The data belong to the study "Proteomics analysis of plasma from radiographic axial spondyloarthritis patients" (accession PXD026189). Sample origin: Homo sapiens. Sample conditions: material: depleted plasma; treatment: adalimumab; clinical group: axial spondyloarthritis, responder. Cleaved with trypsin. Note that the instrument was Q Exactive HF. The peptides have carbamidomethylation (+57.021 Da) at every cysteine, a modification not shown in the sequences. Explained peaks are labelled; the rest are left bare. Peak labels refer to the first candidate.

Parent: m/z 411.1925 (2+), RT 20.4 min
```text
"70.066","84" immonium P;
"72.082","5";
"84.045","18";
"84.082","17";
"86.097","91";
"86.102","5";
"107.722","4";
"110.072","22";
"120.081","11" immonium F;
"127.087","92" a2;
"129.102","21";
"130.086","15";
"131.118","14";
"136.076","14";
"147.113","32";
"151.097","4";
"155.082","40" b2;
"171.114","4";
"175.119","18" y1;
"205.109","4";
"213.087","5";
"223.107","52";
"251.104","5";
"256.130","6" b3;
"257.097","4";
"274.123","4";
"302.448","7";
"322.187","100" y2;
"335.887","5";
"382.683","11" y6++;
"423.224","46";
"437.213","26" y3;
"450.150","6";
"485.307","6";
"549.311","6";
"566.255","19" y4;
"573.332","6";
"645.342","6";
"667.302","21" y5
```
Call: GPTQ[+0.9840]DFR
How sure: high, 99%
Modifications: deamidation on Q4
Theoretical neutral mass: 820.3715 Da
Error: -1.3 ppm
Share of listed intensity explained: 50%
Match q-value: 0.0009
Neutral mass: 820.370 Da